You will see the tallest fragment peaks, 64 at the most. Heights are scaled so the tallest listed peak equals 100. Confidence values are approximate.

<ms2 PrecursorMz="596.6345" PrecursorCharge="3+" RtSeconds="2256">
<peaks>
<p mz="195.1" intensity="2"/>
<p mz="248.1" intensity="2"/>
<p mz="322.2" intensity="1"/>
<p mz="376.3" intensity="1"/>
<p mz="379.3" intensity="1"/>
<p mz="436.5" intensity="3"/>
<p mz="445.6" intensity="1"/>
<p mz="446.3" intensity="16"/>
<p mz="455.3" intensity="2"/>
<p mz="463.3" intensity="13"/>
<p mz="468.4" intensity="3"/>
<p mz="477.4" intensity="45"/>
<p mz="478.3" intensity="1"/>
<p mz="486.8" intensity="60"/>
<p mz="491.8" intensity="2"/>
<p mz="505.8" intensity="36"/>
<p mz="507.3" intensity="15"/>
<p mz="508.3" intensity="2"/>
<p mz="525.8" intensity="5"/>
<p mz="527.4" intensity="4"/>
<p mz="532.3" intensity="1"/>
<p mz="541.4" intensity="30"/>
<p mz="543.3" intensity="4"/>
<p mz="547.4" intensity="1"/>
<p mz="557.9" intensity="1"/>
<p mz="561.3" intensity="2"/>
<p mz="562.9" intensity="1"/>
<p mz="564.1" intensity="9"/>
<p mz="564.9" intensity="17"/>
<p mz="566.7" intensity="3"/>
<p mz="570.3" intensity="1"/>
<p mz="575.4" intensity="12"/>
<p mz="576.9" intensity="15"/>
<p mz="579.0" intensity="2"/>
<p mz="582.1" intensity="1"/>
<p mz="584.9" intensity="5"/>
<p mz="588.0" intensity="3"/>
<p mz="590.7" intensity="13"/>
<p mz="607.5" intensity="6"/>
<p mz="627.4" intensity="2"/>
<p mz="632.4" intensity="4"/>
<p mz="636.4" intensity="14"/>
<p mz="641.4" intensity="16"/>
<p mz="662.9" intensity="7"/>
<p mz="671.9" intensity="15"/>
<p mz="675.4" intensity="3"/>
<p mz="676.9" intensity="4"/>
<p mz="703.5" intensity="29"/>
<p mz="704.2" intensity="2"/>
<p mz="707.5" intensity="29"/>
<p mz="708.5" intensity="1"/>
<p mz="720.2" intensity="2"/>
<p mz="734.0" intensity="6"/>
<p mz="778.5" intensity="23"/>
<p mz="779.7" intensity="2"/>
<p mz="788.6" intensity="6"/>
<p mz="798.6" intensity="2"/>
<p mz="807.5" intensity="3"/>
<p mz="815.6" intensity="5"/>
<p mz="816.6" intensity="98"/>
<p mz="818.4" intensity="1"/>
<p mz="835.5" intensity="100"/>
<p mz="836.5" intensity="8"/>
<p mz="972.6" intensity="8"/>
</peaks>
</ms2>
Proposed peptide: (tmt)-TDEGALHGAAEANFR (confidence 99%)
Modifications: a TMT 6/10/11-plex tag on the N-terminus
Elemental formula: C73[13C]4H119N22[15N]O26
Monoisotopic mass: 1786.8801 Da
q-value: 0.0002
Protein's organism: Homo sapiens
Neutral mass: 1786.882 Da
Order not shown by the fragments: T1-D2
Interpreted peaks:
y3	436.5
y4	507.3
y5	636.4
y6	707.5
y7	778.5
y8	835.5
y9	972.6
y9++	486.8
y10++	543.3
y12++	607.5
y13++	671.9
b2	446.3
b3	575.4
b4	632.4
b5	703.5
b6	816.6
b7++	477.4
b8++	505.8
b9++	541.4
b10++	576.9
b11++	641.4
b12++	676.9
b13++	734.0
b14++	807.5
y13-H2O++	662.9
b7-H2O++	468.4
a5	675.4
a6	788.6
p-H2O+++	590.7
y4 13C	508.3
y6 13C	708.5
y8 13C	836.5

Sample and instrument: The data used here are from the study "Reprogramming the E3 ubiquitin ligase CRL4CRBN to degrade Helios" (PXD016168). Sample source (organism): Homo sapiens. Sample details: run type: fraction series; strain: Jurkat; material: cells; health: T-cell acute lymphoblastic leukemia cell line; time: 4 hours; tmt channels: vehicle (DMSO) x3, ALV1 1 µM, ALV2 1 µM; fraction: 18. The digest was prepared with trypsin. The fragmentation method was CID, and the measurements were made on Orbitrap Fusion Lumos. The fragment scans are low resolution (about ±0.5 m/z).